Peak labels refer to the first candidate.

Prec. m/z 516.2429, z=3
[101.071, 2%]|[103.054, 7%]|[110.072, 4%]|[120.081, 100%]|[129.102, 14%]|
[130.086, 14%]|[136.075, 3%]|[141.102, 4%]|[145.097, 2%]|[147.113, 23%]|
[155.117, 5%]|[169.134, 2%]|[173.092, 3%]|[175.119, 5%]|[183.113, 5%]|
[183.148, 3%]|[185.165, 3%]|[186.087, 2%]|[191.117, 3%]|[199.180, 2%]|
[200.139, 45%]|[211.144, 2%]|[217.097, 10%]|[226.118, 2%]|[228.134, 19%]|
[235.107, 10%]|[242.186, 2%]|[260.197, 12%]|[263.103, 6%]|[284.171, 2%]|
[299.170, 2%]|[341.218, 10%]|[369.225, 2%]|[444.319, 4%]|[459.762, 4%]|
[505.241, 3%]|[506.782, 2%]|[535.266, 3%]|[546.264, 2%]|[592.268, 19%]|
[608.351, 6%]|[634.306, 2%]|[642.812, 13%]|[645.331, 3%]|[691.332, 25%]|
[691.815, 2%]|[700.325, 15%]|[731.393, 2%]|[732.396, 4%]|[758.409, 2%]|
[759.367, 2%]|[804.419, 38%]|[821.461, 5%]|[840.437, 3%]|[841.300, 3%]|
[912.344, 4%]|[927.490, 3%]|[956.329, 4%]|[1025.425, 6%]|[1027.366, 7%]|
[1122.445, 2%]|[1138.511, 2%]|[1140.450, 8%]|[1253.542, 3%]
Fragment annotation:
y_1: 147.113
y_2: 260.197
y_4: 444.319
y_6: 731.393
y_9^2+: 535.266
y_11^2+: 642.812
y_12^2+: 700.325
b_2: 263.103
y_1-H2O: 129.102
y_1-NH3: 130.086
y_2-H2O: 242.186
a_2: 235.107
imm. H: 110.072
imm. F: 120.081
Peptide matches:
1. FDTNSHND[+57.0215]DALLK: 25%
2. FDTNSHNDD[+57.0215]ALLK: 25%
3. FDTNSH[+57.0215]NDDALLK: 20%
Positional isomers that this scan does not fully resolve.
Measured neutral mass: 1545.707 Da

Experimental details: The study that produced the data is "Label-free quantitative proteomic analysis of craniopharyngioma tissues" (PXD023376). Organism(s): Homo sapiens. Sample conditions: material: tumor tissue; clinical group: adamantinomatous craniopharyngioma. enzyme=trypsin. Fragmentation: HCD; instrument: Q Exactive Plus.